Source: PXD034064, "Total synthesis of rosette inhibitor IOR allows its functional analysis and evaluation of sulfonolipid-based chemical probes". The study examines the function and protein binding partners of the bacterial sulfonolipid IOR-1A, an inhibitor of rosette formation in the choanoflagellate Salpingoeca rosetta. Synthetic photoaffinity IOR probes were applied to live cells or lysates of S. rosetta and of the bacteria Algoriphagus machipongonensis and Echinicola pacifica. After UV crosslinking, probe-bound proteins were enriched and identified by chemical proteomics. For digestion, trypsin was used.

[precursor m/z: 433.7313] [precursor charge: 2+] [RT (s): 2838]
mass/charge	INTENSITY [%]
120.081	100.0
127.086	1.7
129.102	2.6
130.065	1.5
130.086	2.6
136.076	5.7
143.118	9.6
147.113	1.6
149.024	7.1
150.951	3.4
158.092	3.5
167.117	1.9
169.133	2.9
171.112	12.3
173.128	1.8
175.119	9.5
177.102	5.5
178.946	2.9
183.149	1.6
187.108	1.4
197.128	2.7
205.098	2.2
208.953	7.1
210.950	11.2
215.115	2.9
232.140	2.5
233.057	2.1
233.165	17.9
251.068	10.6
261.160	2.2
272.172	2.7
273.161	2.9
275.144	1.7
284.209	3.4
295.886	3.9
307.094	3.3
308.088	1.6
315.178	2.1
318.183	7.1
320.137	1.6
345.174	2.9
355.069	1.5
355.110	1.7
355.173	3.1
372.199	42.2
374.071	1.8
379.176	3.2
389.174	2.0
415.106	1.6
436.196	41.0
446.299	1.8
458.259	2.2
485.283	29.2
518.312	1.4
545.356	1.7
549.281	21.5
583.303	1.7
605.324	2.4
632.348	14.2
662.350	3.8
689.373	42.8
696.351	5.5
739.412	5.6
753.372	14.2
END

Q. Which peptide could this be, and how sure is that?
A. LGFIGM[Oxidation]GR
How sure: 99%
Competing matches: none

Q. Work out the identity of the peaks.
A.
y1	175.12
y2	232.14
y3	379.18
y4	436.20
y5	549.28
y5++	275.14
y6	696.35
y7	753.37
b2	171.11
b3	318.18
y1-NH3	158.09
y2-NH3	215.12
y3-CH4SO	315.18
y4-CH4SO	372.20
y5-CH4SO	485.28
y6-CH4SO	632.35
y7-CH4SO	689.37
a2	143.12
internal-GF-CO	177.10
internal-GF	205.10
internal-FI-CO	233.17
internal-FI	261.16
F immonium	120.08

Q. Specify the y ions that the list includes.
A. y1, y2, y3, y4, y5, y6 and y7.

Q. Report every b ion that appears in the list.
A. b2 and b3.

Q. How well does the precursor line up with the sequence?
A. The calculated m/z is 433.7313, so the error is 0.0 ppm.

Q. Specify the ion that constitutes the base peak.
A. The peak at m/z 120.081 comes from F immonium, that is, the immonium ion of phenylalanine.